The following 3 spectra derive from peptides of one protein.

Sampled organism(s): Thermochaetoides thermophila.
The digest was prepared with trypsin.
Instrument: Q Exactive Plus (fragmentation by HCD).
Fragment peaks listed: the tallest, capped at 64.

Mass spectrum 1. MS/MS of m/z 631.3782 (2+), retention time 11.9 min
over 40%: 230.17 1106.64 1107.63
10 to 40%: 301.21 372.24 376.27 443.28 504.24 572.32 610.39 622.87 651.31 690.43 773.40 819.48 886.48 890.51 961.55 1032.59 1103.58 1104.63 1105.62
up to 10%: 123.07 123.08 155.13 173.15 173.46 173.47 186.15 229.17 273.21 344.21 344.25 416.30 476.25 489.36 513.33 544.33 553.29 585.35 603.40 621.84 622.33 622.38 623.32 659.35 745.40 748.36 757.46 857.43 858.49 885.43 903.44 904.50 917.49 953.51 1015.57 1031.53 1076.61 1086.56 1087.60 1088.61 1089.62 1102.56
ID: (+229.16)-AAAESNLK(+229.16)
Conf.: near certain, 99%
Explained peaks:
- 230.17: intact tag
- 376.27: y1
- 961.55: y7
- 301.21: b1
- 690.43: y4
- 773.40: b6
- 890.51: y6
- 572.32: b4
- 372.24: b2
- 819.48: y5
- 886.48: b7
- 443.28: b3
- 273.21: a1
- 659.35: b5
- 489.36: y2
- 344.25: a2
- 603.40: y3
- 858.49: a7
- 544.33: a4
- 745.40: a6

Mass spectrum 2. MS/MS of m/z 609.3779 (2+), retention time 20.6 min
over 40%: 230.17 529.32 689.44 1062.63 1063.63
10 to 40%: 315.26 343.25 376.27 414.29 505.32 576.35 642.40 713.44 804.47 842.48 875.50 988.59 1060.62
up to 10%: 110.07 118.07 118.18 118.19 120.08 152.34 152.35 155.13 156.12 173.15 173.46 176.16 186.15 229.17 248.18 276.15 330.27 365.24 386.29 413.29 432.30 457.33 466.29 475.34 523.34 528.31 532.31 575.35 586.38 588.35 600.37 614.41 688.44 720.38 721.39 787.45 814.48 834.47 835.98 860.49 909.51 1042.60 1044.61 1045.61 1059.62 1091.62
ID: (+229.16)-LADIAEK(+229.16)
Conf.: near certain, 99%
Explained peaks:
- 529.32: b3
- 230.17: intact tag
- 689.44: y4
- 875.50: y6
- 343.25: b1
- 376.27: y1
- 576.35: y3
- 804.47: y5
- 842.48: b6
- 642.40: b4
- 315.26: a1
- 713.44: b5
- 505.32: y2
- 414.29: b2
- 600.37: p-H2O²⁺
- 814.48: a6
- 386.29: a2
- 614.41: a4
- 787.45: y5-NH3

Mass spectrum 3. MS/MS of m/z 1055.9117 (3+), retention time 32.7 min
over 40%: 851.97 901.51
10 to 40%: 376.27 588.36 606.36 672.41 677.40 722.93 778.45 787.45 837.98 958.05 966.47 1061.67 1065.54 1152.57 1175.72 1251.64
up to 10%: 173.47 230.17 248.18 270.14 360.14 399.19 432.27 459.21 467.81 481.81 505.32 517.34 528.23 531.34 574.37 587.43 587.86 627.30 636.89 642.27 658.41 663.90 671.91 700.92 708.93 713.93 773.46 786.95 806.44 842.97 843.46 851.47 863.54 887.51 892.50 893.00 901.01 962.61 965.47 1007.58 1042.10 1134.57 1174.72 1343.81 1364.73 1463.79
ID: (+229.16)-K(+229.16)FEVVNPATEEVIVSVC(+57.02)EATEK(+229.16)
Conf.: near certain, 99%
Explained peaks:
- 851.97: b11²⁺
- 901.51: b12²⁺
- 1152.57: y8
- 588.36: b6²⁺
- 966.47: y6
- 1175.72: b6
- 787.45: b10²⁺
- 672.41: b8²⁺
- 1251.64: y9
- 722.93: b9²⁺
- 677.40: y4
- 1065.54: y7
- 376.27: y1
- 778.45: b10-H2O²⁺
- 606.36: y3
- 958.05: b13²⁺
- 1061.67: b5
- 806.44: y5
- 1364.73: y10
- 505.32: y2
- 843.46: b11-NH3²⁺
- 962.61: b4
- 713.93: b9-H2O²⁺
- 636.89: b7²⁺
- 531.34: b5²⁺
- 528.23: internal-PATEE
- 230.17: intact tag
- 893.00: b12-NH3²⁺
- 481.81: b4²⁺
- 863.54: b3
- 842.97: b11-H2O²⁺
- 627.30: internal-PATEEV
- 432.27: b3²⁺
- 892.50: b12-H2O²⁺
- 1343.81: b8
- 360.14: internal-TEE
- 1042.10: b15-H2O²⁺
- 587.43: b1
- 663.90: b8-NH3²⁺
- 270.14: internal-PAT
- 1134.57: y8-H2O
- 1007.58: b14²⁺
- 399.19: internal-PATE
- 1463.79: y11
- 459.21: internal-TEEV

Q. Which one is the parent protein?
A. aldehyde dehydrogenase (NAD(+)) (CTHT_0006570, G0RYG1, Chaetomium thermophilum).

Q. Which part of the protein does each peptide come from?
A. KFEVVNPATEEVIVSVCEATEK (129-150), LADIAEK (182-188), AAAESNLK (346-353).

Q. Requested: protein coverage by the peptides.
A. They account for 37 of the protein's 590 residues (6%).